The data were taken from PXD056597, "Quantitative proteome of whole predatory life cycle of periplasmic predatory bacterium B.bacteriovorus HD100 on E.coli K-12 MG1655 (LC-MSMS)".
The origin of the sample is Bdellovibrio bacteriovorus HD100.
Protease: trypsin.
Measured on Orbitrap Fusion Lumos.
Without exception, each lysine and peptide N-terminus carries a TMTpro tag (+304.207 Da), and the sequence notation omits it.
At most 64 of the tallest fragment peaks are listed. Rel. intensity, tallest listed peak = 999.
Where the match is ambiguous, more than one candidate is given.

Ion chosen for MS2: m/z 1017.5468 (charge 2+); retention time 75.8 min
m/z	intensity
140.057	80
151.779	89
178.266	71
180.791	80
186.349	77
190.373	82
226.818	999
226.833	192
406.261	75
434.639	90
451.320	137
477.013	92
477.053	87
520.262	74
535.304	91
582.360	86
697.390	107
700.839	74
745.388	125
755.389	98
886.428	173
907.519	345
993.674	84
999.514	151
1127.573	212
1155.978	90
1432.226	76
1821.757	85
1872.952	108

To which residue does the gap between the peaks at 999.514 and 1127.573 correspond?
A residue mass of 128.059, that of glutamine (Q), matches the observed gap of 128.059.

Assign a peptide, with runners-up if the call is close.
TEYGMIQPIDMK
Estimated confidence: confident, 99%

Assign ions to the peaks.
b1 = 406.26, y1 = 451.32, b2 = 535.30, y2 = 582.36, y3 = 697.39, b4 = 755.39, b5 = 886.43, y5 = 907.52, b6 = 999.51, b7 = 1127.57

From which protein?
FecR protein domain-containing protein (Bd2101, Q6MLB3), residues 148 to 159.

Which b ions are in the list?
b1, b2, b4, b5, b6 and b7.

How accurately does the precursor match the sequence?
The calculated m/z equals 1017.5484; accordingly, the error equals -1.6 ppm.

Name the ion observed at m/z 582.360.
m/z 582.360 is y2: the last 2 residues (MK), charge 1+.